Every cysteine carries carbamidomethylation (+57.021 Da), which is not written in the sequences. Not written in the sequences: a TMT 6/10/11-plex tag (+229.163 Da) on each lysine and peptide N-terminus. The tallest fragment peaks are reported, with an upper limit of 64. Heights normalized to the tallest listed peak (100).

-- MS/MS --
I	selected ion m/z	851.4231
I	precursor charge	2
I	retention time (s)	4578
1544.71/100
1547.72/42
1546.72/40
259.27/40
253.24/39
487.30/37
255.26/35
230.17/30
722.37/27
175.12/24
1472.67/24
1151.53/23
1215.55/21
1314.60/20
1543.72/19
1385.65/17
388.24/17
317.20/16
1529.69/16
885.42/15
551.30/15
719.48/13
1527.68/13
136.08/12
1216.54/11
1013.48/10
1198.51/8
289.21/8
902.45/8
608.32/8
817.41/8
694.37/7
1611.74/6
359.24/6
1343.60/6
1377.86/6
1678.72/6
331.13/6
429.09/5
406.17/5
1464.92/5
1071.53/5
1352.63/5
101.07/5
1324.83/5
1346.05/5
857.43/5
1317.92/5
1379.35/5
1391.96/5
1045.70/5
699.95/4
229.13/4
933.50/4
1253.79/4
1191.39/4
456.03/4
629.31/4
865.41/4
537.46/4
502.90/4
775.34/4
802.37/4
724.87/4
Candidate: SAYGNYQSDQIAR, probability 99%
Modifications: only the fixed ones
Monoisotopic mass: 1700.8321 Da
Bond coverage: 10 of 12
From protein: Cilia- and flagella-associated protein 77 (MGAL_10B044027, A0A8B6F8W6)
Organism: Mytilus galloprovincialis
Measured neutral mass: 1700.832 Da
Order not shown by the fragments: S8-D9, I11-A12
Fragment assignments: imm(Q) (101.07), imm(Y) (136.08), y_1 (175.12), y_2-NH3 (229.13), tag ion (230.17), a_1 (289.21), b_1 (317.20), int. QSD (331.13), y_3 (359.24), b_2 (388.24), int. NYQ (406.17), y_4 (487.30), b_3 (551.30), b_4 (608.32), a_5 (694.37), b_5 (722.37), y_7 (817.41), a_6 (857.43), b_6 (885.42), b_7 (1013.48), y_10 (1151.53), b_9-NH3 (1198.51), b_9 (1215.55), y_11 (1314.60), b_10 (1343.60), y_12 (1385.65)

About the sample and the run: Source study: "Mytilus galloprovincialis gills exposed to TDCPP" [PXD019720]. The sample was obtained from Mytilus galloprovincialis. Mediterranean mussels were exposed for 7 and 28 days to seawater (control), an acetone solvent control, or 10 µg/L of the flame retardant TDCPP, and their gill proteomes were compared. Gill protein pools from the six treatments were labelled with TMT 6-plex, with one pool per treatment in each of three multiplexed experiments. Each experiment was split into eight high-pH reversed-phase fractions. Experimental condition: run type: fraction series; material: gills; mixed conditions: control, solvent control (acetone) and TDCPP 10 µg/L at 7 and 28 days; extract: high pH reversed-phase peptide fraction; fraction: fraction 2. Proteolysis was carried out with trypsin. The spectra were recorded on LTQ Orbitrap Elite.